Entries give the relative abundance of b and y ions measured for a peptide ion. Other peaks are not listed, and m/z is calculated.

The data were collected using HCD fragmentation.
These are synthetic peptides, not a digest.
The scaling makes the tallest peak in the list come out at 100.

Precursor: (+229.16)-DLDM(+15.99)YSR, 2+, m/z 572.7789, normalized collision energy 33
175.119 26 y(1)+
262.151 4 y(2)+
345.197 20 b(1)+
425.214 4 y(3)+
458.281 5 b(2)+
572.250 48 y(4)+
573.308 100 b(3)+
687.277 1 y(5)+
720.344 11 b(4)+
800.361 5 y(6)+
883.407 6 b(5)+
970.439 4 b(6)+

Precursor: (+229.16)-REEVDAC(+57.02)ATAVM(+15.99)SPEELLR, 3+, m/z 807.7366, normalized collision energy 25
175.119 10 y(1)+
429.730 80 b(5)++
545.284 30 y(9)++
580.782 30 b(8)++
631.306 50 b(9)++
666.824 90 b(10)++
716.359 100 b(11)++
756.425 40 y(6)+
789.876 60 b(12)++
833.392 30 b(13)++
843.457 50 y(7)+
990.492 60 y(8)+
1010.961 10 b(16)++
1089.561 40 y(9)+
1124.045 10 b(18)++
1160.598 30 y(10)+
1261.646 20 y(11)+
1332.683 10 y(12)+
1563.750 10 y(14)+

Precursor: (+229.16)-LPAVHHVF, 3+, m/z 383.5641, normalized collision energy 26
166.086 40 y(1)+
265.155 6 y(2)+
270.140 6 y(4)++
319.674 4 y(5)++
343.254 89 b(1)+
374.239 22 b(5)++
402.214 18 y(3)+
403.719 2 y(7)++
440.307 6 b(2)+
442.769 66 b(6)++
492.303 17 b(7)++
511.344 89 b(3)+
539.273 27 y(4)+
610.413 44 b(4)+
638.341 8 y(5)+
709.378 4 y(6)+
747.471 100 b(5)+

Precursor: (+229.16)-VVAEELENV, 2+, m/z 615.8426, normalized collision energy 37
118.086 4 y(1)+
232.129 14 y(2)+
329.239 15 b(1)+
428.307 16 b(2)+
499.344 19 b(3)+
628.387 38 b(4)+
757.429 100 b(5)+
870.513 26 b(6)+
999.556 10 b(7)+

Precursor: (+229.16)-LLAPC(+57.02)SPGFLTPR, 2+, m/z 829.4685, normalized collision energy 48
175.119 15 y(1)+
272.172 22 y(2)+
343.254 100 b(1)+
373.219 3 y(3)+
456.338 45 b(2)+
486.303 2 y(4)+
527.375 32 b(3)+
784.459 3 b(5)+
787.446 4 y(7)+
871.491 3 b(6)+
874.478 2 y(8)+
1025.565 1 b(8)+
1034.509 1 y(9)+
1131.562 3 y(10)+
1202.599 1 y(11)+

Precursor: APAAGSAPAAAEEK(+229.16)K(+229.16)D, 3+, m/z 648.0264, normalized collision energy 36
169.097 41 b(2)+
240.134 46 b(3)+
311.171 14 b(4)+
424.784 5 y(3)++
455.225 7 b(6)+
491.303 4 y(2)+
589.345 7 y(6)++
624.864 7 y(7)++
660.382 5 y(8)++
708.909 100 y(9)++
744.427 16 y(10)++
787.943 10 y(11)++
816.454 27 y(12)++
851.972 18 y(13)++
887.491 15 y(14)++
1177.683 5 y(6)+

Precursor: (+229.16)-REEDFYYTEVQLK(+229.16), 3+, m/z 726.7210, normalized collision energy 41
193.639 1 b(1)++
258.161 3 b(2)++
322.682 11 b(3)++
376.276 57 y(1)+
380.195 100 b(4)++
386.271 5 b(1)+
453.730 22 b(5)++
489.360 41 y(2)+
515.314 2 b(2)+
535.261 27 b(6)++
616.793 12 b(7)++
617.418 25 y(3)+
644.357 5 b(3)+
667.317 5 b(8)++
716.487 13 y(4)+
731.838 6 b(9)++
759.383 44 b(4)+
845.529 5 y(5)+
906.452 15 b(5)+
946.577 5 y(6)+
1069.515 12 b(6)+
1109.640 1 y(7)+
1232.578 3 b(7)+
1462.669 3 b(9)+

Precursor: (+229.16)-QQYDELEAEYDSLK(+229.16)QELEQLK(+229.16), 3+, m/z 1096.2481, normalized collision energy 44
358.229 90 b(1)+
376.276 83 y(1)+
486.287 61 b(2)+
489.360 30 y(2)+
617.418 19 y(3)+
649.351 18 b(3)+
746.461 13 y(4)+
764.378 100 b(4)+
837.514 7 y(10)++
859.545 14 y(5)+
893.420 75 b(5)+
988.588 11 y(6)+
1006.504 22 b(6)+
1116.646 10 y(7)+
1135.547 40 b(7)+
1206.584 16 b(8)+
1335.627 17 b(9)+

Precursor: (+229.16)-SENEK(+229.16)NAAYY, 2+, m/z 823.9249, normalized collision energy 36
182.081 2 y(1)+
317.202 14 b(1)+
345.145 5 y(2)+
446.245 19 b(2)+
523.798 18 b(5)++
560.288 15 b(3)+
580.819 75 b(6)++
616.338 99 b(7)++
651.856 100 b(8)++
689.330 24 b(4)+
733.388 30 b(9)++
958.520 9 y(6)+
1087.562 3 y(7)+
1160.631 3 b(6)+
1201.605 5 y(8)+
1231.668 2 b(7)+
1302.705 2 b(8)+
1330.648 3 y(9)+

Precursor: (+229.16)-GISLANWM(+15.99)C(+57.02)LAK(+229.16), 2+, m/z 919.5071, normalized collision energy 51
287.192 98 b(1)+
376.276 28 y(1)+
400.276 62 b(2)+
447.313 17 y(2)+
487.308 100 b(3)+
560.397 11 y(3)+
600.392 44 b(4)+
671.429 32 b(5)+
720.428 4 y(4)+
785.472 26 b(6)+
971.551 2 b(7)+

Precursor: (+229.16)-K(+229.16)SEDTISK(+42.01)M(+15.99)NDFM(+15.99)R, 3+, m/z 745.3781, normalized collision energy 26
175.119 7 y(1)+
294.218 3 b(1)++
322.154 1 y(2)+
402.255 11 b(3)++
459.768 100 b(4)++
469.223 20 y(3)+
508.220 2 y(7)++
510.292 24 b(5)++
551.736 4 y(8)++
566.834 36 b(6)++
584.250 2 y(4)+
587.428 1 b(1)+
610.350 15 b(7)++
695.403 21 b(8)++
698.293 5 y(5)+
768.921 11 b(9)++
825.942 4 b(10)++
845.328 4 y(6)+
883.456 26 b(11)++
918.530 3 b(4)+
956.990 4 b(12)++
1015.434 2 y(7)+
1019.577 2 b(5)+
1030.508 3 b(13)++
1102.466 8 y(8)+
1132.661 5 b(6)+
1215.550 2 y(9)+
1219.693 1 b(7)+
1316.597 7 y(10)+

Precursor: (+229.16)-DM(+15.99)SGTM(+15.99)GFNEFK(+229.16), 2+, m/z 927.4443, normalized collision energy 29
345.197 100 b(1)+
376.276 90 y(1)+
492.233 12 b(2)+
523.344 85 y(2)+
579.265 28 b(3)+
636.286 16 b(4)+
652.387 16 y(3)+
737.334 15 b(5)+
766.430 43 y(4)+
884.369 17 b(6)+
913.498 12 y(5)+
970.520 70 y(6)+
1088.459 13 b(8)+
1202.502 12 b(9)+
1275.624 27 y(9)+
1331.545 31 b(10)+
1362.656 13 y(10)+
1478.613 16 b(11)+
1509.692 37 y(11)+